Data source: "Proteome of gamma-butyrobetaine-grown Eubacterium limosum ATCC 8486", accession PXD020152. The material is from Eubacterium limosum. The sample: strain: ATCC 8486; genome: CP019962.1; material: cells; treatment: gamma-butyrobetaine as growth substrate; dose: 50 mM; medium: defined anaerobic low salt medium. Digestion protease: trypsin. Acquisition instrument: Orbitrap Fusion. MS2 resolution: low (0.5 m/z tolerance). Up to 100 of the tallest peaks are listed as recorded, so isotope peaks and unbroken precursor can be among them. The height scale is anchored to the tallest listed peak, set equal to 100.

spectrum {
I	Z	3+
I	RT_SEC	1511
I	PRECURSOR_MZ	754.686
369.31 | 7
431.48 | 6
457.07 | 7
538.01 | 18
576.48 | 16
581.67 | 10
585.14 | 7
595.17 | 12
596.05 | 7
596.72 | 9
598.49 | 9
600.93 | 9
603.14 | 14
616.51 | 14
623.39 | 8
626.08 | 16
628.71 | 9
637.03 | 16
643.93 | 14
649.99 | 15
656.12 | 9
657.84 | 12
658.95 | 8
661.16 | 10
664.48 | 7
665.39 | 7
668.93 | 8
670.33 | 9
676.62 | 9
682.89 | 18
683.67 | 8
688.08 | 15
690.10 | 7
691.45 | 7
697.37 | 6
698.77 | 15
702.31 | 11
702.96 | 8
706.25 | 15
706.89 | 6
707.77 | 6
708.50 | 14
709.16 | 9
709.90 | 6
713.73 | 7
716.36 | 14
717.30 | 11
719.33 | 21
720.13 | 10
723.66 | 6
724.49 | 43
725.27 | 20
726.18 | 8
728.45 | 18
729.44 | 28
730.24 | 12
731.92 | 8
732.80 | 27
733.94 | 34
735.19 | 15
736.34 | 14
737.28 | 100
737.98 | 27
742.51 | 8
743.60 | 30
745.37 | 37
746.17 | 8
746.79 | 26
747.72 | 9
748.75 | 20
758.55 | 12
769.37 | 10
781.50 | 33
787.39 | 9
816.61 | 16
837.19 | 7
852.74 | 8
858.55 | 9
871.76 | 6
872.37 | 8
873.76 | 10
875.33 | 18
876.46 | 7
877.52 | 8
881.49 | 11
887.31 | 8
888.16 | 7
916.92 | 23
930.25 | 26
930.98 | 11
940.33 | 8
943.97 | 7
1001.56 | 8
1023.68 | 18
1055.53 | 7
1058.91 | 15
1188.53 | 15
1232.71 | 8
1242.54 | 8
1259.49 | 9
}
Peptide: DTVDAAKDAADDAKDVAADAADK 0.99
Molecular formula: C91H148N26O41
Theoretical neutral mass: 2261.0295 Da
Share of listed intensity explained: 14%
Backbone bonds with an ion: 8 of 22
Protein match: YtxH domain-containing protein (B2M23_11735, A0AAC9W2Y6)
Protein's organism: Eubacterium limosum
Precursor neutral mass: 2261.036 Da
Residues the ladder does not order: D1-T2, V3-K7, D8-A9, A10-D12, D15-V16, A17-D19, A20-K23
Fragment assignments: {"538.01": "y11(2+)", "595.17": "y12(2+) or b12(2+)", "661.16": "y7", "781.50": "y16(2+)", "875.33": "y9", "876.46": "y9 13C", "887.31": "b9", "930.25": "b19(2+)", "1023.68": "y21(2+)", "1055.53": "b11-H2O", "1188.53": "b12", "1242.54": "b13-NH3", "1259.49": "b13"}